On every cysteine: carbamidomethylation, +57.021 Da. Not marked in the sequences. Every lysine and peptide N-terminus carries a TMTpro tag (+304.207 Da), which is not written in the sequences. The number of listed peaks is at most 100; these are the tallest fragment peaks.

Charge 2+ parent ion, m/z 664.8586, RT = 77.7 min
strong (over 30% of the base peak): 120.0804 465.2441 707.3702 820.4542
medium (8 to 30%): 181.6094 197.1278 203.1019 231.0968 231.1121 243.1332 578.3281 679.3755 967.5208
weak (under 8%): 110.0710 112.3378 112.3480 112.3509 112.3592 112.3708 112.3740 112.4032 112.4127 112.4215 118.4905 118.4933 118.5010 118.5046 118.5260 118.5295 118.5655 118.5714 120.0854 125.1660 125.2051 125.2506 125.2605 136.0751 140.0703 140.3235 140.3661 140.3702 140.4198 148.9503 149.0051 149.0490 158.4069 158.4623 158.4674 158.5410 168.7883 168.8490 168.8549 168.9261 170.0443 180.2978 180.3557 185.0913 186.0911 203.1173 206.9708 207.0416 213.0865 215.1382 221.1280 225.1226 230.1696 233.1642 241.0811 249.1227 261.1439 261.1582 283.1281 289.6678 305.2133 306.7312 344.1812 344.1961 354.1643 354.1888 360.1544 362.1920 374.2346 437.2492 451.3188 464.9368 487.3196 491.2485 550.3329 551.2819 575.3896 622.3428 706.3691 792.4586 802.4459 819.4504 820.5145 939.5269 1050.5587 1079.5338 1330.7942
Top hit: CLELFTEL
Reliability: confident, 98%
Other possibilities: -
Modified residues: only the fixed ones
Chemical formula: C54[13C]7H98N10[15N]2O18S
Calculated mass: 1327.7018 Da
Precursor error: +0.6 ppm
Source protein: Heat shock protein HSP 90-alpha (HSP90AA1, P07900)
Protein's organism: Homo sapiens
Specificity: one end was not made by the enzyme
Assigned peaks:
mz,ion
120.0804,imm(F)
203.1019,internal TE-CO
213.0865,internal TE-H2O
221.1280,internal FT-CO
231.0968,internal TE
231.1121,internal FT-H2O
233.1642,internal LF-CO
243.1332,y2-H2O
249.1227,internal FT
261.1439,y2
261.1582,internal LF
305.2133,cleaved tag
344.1812,y3-H2O
362.1920,y3
437.2492,a1
465.2441,b1
491.2485,y4-H2O
550.3329,a2
578.3281,b2
622.3428,y5
679.3755,a3
707.3702,b3
792.4586,a4
802.4459,b4-H2O
820.4542,b4
939.5269,a5
967.5208,b5
1050.5587,b6-H2O

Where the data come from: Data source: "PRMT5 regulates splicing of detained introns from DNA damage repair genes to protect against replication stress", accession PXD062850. The sample was sourced from Homo sapiens. The study asks why Merkel cell carcinoma cells are sensitive to PRMT5 inhibition. Cells were treated with a PRMT5 inhibitor for 4, 8 or 12 days and profiled by multiplexed TMT proteomics, alongside CRISPR screening and transcriptome analysis of detained intron splicing. The peptides come from proteins digested with trypsin. Peptides were fragmented with HCD and the spectra were recorded on Orbitrap Eclipse.